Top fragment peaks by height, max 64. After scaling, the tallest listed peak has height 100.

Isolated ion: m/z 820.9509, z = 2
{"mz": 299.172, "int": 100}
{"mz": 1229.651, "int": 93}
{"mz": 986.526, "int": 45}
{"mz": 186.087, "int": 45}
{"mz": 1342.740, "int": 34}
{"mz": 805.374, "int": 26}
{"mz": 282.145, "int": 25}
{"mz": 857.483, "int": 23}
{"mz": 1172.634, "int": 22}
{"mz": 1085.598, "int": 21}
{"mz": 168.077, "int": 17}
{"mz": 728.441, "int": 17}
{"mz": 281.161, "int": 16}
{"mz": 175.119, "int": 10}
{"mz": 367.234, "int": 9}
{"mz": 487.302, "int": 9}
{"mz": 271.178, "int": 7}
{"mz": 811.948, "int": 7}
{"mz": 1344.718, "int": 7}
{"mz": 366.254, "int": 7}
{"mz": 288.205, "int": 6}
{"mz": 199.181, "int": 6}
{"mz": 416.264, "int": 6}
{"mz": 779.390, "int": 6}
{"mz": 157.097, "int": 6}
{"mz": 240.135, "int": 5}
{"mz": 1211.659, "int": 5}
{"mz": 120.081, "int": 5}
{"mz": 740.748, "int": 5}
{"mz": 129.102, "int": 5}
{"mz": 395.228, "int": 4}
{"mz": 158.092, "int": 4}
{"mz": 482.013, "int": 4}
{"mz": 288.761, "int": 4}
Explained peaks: a2 at 158.09, b2-H2O at 168.08, y1 at 175.12, b2 at 186.09, a3 at 271.18, b3-H2O at 281.16, b3-NH3 at 282.15, y2 at 288.21, b3 at 299.17, b4-NH3 at 395.23, y3 at 416.26, y4 at 487.30, y6 at 728.44, precursor-H2O^2 at 811.95, y7 at 857.48, y8 at 986.53, y9 at 1085.60, y10 at 1172.63, y11-H2O at 1211.66, y11 at 1229.65, y12 at 1342.74
Assignment: QGLIGSVEEQLAQLR
Match confidence: 99%
Molecular formula: C70H121N21O24 | Calculated monoisotopic mass: 1639.8893 Da | Precursor mass error: -1.3 ppm | Share of listed intensity explained: 85%

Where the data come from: Sample origin: Homo sapiens. Conditions of this sample: material: lung tissue; clinical group: lung squamous cell carcinoma tumor; method: label-free LC-MS/MS, Q Exactive, basic reversed-phase fractionation; fraction: bRPLC fraction 02. Fragmented using HCD.